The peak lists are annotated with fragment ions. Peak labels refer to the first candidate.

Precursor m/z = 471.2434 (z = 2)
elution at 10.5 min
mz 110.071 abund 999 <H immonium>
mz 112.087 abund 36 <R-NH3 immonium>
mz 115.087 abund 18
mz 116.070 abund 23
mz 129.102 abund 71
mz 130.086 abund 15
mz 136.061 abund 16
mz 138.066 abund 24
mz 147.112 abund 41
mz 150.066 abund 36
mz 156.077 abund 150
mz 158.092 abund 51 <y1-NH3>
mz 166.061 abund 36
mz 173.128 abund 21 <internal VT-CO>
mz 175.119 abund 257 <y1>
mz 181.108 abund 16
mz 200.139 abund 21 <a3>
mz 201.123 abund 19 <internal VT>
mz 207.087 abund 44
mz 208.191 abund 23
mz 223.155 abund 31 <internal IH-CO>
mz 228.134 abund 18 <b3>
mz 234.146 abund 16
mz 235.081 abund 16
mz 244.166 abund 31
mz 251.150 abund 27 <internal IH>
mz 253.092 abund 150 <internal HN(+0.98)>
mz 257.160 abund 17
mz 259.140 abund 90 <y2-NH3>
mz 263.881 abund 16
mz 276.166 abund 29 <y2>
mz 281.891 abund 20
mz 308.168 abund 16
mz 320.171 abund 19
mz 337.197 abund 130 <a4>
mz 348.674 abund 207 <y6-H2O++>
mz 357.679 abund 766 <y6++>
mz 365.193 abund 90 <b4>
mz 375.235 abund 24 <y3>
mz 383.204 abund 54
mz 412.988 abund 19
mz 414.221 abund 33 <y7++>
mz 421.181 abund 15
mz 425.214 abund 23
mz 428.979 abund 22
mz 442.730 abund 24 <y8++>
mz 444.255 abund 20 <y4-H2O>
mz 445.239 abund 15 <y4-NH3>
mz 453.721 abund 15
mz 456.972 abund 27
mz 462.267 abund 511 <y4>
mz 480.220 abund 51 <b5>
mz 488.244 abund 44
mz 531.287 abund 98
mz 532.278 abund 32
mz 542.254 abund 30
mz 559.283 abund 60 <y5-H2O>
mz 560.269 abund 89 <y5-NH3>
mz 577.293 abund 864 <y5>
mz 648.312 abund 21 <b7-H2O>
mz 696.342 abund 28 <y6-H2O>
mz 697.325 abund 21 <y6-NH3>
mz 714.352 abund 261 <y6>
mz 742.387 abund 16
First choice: GGIHN(+0.98)SVTR - very high, 99%
Modifications: deamidation on N5 | Monoisotopic mass: 940.4726 Da | Precursor error: -0.4 ppm | Matched intensity: 82% | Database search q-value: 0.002

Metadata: The protease used was trypsin. Run on Q Exactive, fragmented with HCD.